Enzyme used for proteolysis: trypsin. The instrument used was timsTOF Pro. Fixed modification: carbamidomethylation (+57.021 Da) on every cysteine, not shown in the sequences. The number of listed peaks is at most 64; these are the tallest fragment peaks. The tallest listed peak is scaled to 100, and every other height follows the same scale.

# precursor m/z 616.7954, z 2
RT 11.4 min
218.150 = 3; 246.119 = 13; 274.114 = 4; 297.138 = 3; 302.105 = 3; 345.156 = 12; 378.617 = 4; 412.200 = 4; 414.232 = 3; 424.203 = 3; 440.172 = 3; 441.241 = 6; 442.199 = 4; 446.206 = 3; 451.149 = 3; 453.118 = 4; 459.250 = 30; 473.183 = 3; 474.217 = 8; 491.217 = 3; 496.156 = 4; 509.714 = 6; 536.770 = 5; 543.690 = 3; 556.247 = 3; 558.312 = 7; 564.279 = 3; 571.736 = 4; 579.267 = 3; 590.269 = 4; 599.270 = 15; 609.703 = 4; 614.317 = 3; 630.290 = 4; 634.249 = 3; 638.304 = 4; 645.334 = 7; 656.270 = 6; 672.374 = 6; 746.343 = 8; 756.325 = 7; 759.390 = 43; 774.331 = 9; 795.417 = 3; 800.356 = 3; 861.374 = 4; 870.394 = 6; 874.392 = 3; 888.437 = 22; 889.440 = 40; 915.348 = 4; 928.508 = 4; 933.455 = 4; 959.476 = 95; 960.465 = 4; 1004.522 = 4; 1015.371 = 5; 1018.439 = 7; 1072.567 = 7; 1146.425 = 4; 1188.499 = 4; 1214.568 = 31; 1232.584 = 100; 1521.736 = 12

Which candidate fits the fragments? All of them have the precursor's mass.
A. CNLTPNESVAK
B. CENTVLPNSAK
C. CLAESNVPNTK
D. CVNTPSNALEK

C, that is, CLAESNVPNTK.

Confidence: 99%
Fragment annotation: b3 345.156, y4-H2O 441.241, y4 459.250, y5 558.312, y6 672.374, a7 746.343, b7-H2O 756.325, y7 759.390, b7 774.331, y8 888.437, y9 959.476, y10 1072.567, p 1232.584